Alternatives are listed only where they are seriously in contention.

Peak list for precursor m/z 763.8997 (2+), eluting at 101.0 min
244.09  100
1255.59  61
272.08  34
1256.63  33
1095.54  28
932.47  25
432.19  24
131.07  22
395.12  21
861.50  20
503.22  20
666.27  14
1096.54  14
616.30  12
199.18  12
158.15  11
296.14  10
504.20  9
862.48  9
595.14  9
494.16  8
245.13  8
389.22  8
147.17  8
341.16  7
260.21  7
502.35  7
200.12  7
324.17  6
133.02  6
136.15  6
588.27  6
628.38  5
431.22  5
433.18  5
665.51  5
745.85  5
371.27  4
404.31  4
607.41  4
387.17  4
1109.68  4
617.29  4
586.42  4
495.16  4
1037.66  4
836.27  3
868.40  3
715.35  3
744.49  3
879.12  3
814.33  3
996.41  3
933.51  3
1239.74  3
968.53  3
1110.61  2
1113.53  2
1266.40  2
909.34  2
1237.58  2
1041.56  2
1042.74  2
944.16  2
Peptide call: (+57.02)-TLC(+57.02)YAVPYIEIK
How sure: more likely than not, 65%
Lower-ranked matches: none of these, less likely, 35%
Peaks accounted for: 131.07: a1, 136.15: Imm-Y, 147.17: y1, 244.09: a2, 260.21: y2, 272.08: b2, 371.27: y3-H2O, 389.22: y3, 404.31: a3, 431.22: y7++, 432.19: b3, 433.18: b3 isotope, 502.35: y4, 595.14: b4, 628.38: y10++, 665.51: y5, 666.27: b5, 744.49: y6-H2O, 861.50: y7, 932.47: y8, 933.51: y8 isotope, 1095.54: y9, 1096.54: y9 isotope, 1237.58: y10-H2O, 1255.59: y10, 1256.63: y10 isotope

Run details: The sample was prepared from Danio rerio. Sample details: material: extracellular vesicles. Proteins were digested with trypsin. The mass spectrometer used was LTQ Orbitrap, with HCD as the fragmentation method. Fragment masses are of low resolution, good to about 0.5 m/z.